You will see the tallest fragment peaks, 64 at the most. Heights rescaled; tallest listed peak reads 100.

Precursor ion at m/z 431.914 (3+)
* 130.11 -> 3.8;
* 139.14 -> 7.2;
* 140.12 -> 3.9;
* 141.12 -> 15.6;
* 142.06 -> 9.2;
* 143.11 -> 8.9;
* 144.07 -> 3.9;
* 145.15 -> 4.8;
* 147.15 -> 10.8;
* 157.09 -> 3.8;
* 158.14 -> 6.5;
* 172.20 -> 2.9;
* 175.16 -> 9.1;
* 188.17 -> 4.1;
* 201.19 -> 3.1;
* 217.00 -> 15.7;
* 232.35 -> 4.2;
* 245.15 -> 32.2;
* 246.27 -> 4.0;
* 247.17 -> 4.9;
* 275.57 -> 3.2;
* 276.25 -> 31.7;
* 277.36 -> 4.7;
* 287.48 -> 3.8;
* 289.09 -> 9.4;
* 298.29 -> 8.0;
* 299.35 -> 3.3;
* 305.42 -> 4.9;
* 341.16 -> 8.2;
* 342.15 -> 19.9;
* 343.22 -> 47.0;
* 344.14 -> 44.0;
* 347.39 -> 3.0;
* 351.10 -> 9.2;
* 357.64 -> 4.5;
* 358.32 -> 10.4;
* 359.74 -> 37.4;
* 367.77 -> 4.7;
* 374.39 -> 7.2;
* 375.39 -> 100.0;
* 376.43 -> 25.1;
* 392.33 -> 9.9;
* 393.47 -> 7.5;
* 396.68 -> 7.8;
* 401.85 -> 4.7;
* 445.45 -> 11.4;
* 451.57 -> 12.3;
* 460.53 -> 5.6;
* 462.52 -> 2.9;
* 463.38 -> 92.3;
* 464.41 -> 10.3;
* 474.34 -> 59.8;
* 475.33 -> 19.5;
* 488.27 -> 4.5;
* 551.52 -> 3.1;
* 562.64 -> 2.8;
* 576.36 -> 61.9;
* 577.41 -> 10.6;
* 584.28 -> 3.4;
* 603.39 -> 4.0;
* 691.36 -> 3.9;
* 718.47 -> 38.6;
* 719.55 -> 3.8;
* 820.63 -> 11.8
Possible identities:
1. (itraq8)-SAIN(deam)EVVTR (secure)
Modified residues: an iTRAQ 8-plex tag on the N-terminus and deamidation on N4 | Matched intensity: 61% | Backbone bonds with an ion: 8 of 8 | Measured neutral mass: 1292.720 Da | Stretches of unproven order: none
Fragment matches: y1-NH3 (158.14), y1 (175.16), y3++ (188.17), y2 (276.25), y3-NH3 (358.32), y6++ (359.74), y3 (375.39), y3 iso1 (376.43), b1 (392.33), b2-H2O (445.45), b6-H2O++ or y8++ (451.57), b6++ (460.53), b2 (463.38), b2 iso1 (464.41), y4 (474.34), y4 iso1 (475.33), b3 (576.36), b3 iso1 (577.41), y5 (603.39), y6 (718.47), y6 iso1 (719.55), b5 (820.63)

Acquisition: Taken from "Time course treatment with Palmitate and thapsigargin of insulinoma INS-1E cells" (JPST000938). Sample from Rattus rattus. The digesting enzyme was trypsin. Fragmentation: CID; instrument: LTQ Orbitrap Velos. Fragments were measured at unit resolution, so match them within 0.5 m/z.